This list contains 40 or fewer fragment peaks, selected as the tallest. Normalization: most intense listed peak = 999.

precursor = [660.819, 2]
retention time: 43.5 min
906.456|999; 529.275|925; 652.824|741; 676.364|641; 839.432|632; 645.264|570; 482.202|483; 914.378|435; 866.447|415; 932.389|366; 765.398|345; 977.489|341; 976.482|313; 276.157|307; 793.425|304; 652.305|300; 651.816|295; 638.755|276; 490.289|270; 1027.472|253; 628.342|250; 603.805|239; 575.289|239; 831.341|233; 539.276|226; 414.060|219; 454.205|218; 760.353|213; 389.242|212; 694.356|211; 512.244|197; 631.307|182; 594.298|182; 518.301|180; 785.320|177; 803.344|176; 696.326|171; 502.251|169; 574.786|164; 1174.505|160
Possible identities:
1. N[Deamidated]GATHYWTLEK (confidence 0.90)
Modified residues: deamidation on N1
Calculated monoisotopic mass: 1319.6146 Da
Matched intensity: 51%
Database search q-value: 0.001
Measured neutral mass: 1319.623 Da
Annotation:
| m/z | ion |
|---|---|
| 276.16 | y2 +EK |
| 389.24 | y3 +L |
| 490.29 | y4 +T |
| 676.36 | y5 +W |
| 839.43 | y6 +Y |
| 976.48 | y7 +H |
| 539.28 | y8^2 +T |
| 574.79 | y9^2 +A |
| 482.20 | b5 |
| 645.26 | b6 +Y |
| 831.34 | b7 +W |
| 932.39 | b8 +T |
| 1174.51 | b10 +LE |
| 594.30 | y10-18^2 |
| 914.38 | b8-18 |
| 1027.47 | b9-18 |
| 454.21 | a5 |
| 803.34 | a7 |
| 651.82 | p-18^2 |
| 652.31 | p-17^2 |
| 977.49 | y7 13C |

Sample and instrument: Sample: Homo sapiens. Conditions of this sample: material: cerebral cortex; clinical group: Alzheimer disease; extract: sarkosyl-insoluble fraction. The digest was prepared with trypsin. Measurements were performed with timsTOF Pro as the instrument.